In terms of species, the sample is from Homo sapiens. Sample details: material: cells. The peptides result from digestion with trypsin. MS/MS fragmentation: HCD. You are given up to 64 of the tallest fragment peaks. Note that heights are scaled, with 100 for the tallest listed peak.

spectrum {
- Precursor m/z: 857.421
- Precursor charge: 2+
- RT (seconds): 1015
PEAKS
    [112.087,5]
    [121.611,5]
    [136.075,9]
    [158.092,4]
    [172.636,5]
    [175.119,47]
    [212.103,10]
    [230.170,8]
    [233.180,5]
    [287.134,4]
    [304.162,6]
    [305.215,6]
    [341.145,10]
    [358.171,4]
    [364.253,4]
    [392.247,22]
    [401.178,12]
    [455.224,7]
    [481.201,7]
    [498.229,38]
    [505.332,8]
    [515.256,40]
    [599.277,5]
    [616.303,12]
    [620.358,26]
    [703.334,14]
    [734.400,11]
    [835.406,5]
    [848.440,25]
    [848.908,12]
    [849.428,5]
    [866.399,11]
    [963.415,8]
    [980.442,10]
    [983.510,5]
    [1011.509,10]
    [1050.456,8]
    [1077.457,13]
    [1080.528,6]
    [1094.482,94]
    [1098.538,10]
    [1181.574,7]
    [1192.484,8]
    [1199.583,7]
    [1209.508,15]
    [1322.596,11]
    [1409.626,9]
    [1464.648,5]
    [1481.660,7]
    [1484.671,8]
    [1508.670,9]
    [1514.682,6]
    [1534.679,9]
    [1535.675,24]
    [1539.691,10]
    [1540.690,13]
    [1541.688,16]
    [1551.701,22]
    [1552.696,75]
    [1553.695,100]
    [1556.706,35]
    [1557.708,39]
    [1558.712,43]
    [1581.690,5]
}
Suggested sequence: [TMTpro]-SLDNNYSTPNER
Confidence: secure, 99%
Formula: C65[13C]7H113N19[15N]2O27
Monoisotopic mass: 1712.8290 Da
Protein match: Catenin delta-1 (CTNND1, O60716)
Protein positions: 899-910
Species: Homo sapiens
Measured neutral mass: 1712.827 Da
Stretches of unproven order: P9-N10
Annotation:
| m/z | ion |
|---|---|
| 112.087 | imm R-NH3 |
| 136.075 | imm Y |
| 158.092 | y1-NH3 |
| 175.119 | y1 |
| 212.103 | internal PN |
| 287.134 | y2-NH3 |
| 304.162 | y2 |
| 305.215 | cleaved tag |
| 341.145 | internal PNE |
| 364.253 | a1 |
| 392.247 | b1 |
| 401.178 | y3-NH3 |
| 498.229 | y4-NH3 |
| 505.332 | b2 |
| 515.256 | y4 |
| 599.277 | y5-NH3 |
| 616.303 | y5 |
| 620.358 | b3 |
| 703.334 | y6 |
| 734.400 | b4 |
| 848.440 | b5 |
| 848.908 | parent-NH3²⁺ |
| 866.399 | y7 |
| 963.415 | y8-NH3 |
| 980.442 | y8 |
| 983.510 | a6 |
| 1011.509 | b6 |
| 1077.457 | y9-NH3 |
| 1080.528 | b7-H2O |
| 1094.482 | y9 |
| 1098.538 | b7 |
| 1181.574 | b8-H2O |
| 1192.484 | y10-NH3 |
| 1199.583 | b8 |
| 1209.508 | y10 |
| 1322.596 | y11 |